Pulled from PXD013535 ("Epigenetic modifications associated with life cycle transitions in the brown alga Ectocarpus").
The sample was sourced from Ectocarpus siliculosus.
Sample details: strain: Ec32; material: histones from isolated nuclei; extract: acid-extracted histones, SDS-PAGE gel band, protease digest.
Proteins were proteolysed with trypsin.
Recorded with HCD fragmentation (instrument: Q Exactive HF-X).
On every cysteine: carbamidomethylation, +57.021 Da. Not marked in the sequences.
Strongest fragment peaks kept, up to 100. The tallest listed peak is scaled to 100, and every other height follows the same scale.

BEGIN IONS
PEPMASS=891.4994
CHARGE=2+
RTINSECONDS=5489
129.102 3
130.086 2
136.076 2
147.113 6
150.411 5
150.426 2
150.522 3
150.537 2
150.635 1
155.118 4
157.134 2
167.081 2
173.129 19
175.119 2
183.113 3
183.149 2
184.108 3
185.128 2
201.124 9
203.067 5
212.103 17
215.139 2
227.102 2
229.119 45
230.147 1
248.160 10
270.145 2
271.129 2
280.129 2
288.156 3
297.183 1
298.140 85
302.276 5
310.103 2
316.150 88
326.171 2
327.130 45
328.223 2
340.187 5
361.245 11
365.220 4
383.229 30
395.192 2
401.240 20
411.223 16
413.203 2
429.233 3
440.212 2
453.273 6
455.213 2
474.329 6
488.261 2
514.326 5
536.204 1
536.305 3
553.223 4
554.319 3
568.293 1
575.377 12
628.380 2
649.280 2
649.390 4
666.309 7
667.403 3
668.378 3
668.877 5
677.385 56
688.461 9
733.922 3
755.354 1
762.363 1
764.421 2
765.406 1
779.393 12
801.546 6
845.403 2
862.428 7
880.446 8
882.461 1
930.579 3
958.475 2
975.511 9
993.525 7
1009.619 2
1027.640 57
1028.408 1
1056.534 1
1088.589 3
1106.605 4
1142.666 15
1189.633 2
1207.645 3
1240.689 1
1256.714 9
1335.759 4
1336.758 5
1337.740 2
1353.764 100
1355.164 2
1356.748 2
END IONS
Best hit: LDSIPNDPELLTILTK
Match probability: 99%
Error: +1.1 ppm
Explained intensity: 79%
Cleavages seen: 14 of 15
Protein's organism: Ectocarpus siliculosus
Stretches of unproven order: L1-D2
Peak annotations:
y1+: 147.11
y2+: 248.16
y3+: 361.25
y4+: 474.33
y5+: 575.38
y6+: 688.46
y7+: 801.55
y8+: 930.58
y9+: 1027.64
y9++: 514.33
y10+: 1142.67
y11+: 1256.71
y12+: 1353.76
y12++: 677.39
y13++: 733.92
b2+: 229.12
b3+: 316.15
b4+: 429.23
b7+: 755.35
y1-H2O+: 129.10
y1-NH3+: 130.09
y2-H2O+: 230.15
y12-H2O+: 1335.76
y12-H2O++: 668.38
y12-NH3++: 668.88
b3-H2O+: 298.14
b4-H2O+: 411.22
a2+: 201.12
a3+: 288.16
a4+: 401.24
internal PN-CO: 184.11
internal DS: 203.07
internal PN: 212.10
internal LT: 215.14
internal PE: 227.10
internal PND: 327.13
internal LLT: 328.22
internal PEL: 340.19
internal DSIP: 413.20
internal IPND: 440.21
internal PELL: 453.27
internal DPEL: 455.21
internal PNDPE: 553.22
internal PELLT: 554.32
internal PNDPEL: 666.31
internal PELLTI: 667.40
y12-H2O+ iso1: 1336.76